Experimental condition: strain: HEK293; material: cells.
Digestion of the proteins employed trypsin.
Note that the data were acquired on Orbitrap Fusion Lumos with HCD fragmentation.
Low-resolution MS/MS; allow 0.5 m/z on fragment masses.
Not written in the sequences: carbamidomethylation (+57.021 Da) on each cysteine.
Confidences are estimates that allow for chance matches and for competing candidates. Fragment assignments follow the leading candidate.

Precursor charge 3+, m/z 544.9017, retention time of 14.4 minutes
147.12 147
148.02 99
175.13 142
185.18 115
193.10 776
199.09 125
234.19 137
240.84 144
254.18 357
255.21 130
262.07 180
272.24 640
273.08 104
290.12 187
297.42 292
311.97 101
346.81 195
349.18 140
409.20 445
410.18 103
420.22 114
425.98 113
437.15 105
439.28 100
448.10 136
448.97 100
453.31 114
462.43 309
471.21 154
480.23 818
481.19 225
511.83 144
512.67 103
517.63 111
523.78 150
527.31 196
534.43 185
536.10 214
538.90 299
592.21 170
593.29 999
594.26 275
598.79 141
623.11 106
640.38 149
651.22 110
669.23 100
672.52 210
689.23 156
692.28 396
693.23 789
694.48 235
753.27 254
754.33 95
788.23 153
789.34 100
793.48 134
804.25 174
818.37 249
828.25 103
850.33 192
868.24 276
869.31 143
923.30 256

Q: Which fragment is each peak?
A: 175.13 = y1 | 240.84 = y4++ | 254.18 = y2-H2O | 262.07 = a2 | 272.24 = y2 | 290.12 = b2 | 409.20 = y3 | 410.18 = y3 isotope | 425.98 = y8++ | 437.15 = b3 | 462.43 = b8-H2O++ or y4-H2O | 471.21 = b8++ | 480.23 = y4 | 481.19 = y4 isotope | 534.43 = y10++ | 593.29 = y5 | 594.26 = y5 isotope | 598.79 = y11++ | 623.11 = b5 | 672.52 = y12++ or b12-H2O++ | 692.28 = y6 | 793.48 = y7 | 850.33 = y8

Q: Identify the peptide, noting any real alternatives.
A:
* CEM(+15.99)EGCGTVLAHPR	0.99

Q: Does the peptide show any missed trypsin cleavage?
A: No missed sites.

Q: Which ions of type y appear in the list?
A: y1, y2, y3, y4, y5, y6, y7, y8, y10 and y11.

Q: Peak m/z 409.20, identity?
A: m/z 409.20 = y3; the last 3 residues (HPR), charge 1+.